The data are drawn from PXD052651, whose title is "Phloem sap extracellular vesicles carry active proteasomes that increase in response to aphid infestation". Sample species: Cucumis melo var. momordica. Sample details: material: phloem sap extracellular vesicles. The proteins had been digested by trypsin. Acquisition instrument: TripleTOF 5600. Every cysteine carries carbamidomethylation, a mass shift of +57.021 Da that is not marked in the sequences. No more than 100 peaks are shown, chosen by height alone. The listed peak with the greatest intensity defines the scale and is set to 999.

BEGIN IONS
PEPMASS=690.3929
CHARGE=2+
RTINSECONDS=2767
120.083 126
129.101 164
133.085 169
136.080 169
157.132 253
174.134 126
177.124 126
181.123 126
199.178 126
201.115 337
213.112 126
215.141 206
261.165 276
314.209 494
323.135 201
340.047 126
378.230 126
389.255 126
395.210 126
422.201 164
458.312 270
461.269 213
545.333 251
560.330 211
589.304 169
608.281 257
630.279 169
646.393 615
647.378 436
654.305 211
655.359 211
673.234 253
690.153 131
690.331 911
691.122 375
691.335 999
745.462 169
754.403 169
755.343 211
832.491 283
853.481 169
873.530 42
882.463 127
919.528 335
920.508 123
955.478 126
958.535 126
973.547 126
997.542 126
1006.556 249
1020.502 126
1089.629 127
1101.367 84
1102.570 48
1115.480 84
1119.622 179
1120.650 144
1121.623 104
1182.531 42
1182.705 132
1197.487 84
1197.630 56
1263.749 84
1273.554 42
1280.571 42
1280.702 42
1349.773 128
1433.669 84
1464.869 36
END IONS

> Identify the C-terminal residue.
It is arginine (R).

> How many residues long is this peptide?
The peptide is 13 residues long.

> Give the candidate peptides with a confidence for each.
{"FIISSSVTSGIIR": 0.90}

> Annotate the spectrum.
  646.393 y6
  314.209 internal IIS
  919.528 y9
  832.491 y8
  261.165 b2
  458.312 y4
  545.333 y5
  1006.556 y10
  461.269 b4
  560.330 y11++
  1119.622 y11
  745.462 y7
  120.083 Imm-F

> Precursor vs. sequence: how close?
m/z calculated: 690.3983. Resulting error: -7.8 ppm.

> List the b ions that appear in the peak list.
b2 and b4.